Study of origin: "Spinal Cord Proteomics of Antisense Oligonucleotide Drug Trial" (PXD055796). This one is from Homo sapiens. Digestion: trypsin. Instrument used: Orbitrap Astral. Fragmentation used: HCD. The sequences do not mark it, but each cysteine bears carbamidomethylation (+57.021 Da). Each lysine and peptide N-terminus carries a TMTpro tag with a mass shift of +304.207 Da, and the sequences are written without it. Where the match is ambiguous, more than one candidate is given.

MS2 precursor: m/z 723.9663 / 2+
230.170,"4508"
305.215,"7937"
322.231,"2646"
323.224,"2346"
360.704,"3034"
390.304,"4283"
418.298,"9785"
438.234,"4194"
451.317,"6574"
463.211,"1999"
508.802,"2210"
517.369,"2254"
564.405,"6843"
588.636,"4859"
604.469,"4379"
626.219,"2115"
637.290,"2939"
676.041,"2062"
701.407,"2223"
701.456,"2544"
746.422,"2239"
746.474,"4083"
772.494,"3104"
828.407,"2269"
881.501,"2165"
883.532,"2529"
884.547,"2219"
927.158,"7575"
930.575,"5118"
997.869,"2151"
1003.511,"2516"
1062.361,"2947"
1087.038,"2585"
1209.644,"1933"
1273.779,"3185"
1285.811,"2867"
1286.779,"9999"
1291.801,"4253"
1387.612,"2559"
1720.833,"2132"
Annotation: 451.317 is y1 +K; 564.405 is y2 +L; 701.456 is y3 +H; 772.494 is y4 +A; 930.575 is y6 +GT; 418.298 is b1 +L; 517.369 is b2 +V; 746.474 is b5 +GTA; 883.532 is b6 +H; 390.304 is a1; 305.215 is whole tag
Peptide call: LVGTAHLK
Certainty: 0.99
Elemental formula: C54[13C]14H117N13[15N]4O16
Precursor error: -2.4 ppm
Bonds covered: 6 of 7
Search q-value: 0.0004
Protein match: Coiled-coil and C2 domain-containing protein 1B (CC2D1B, Q5T0F9)
Location: 794-801
Neutral mass: 1445.918 Da
Residues the ladder does not order: G3-T4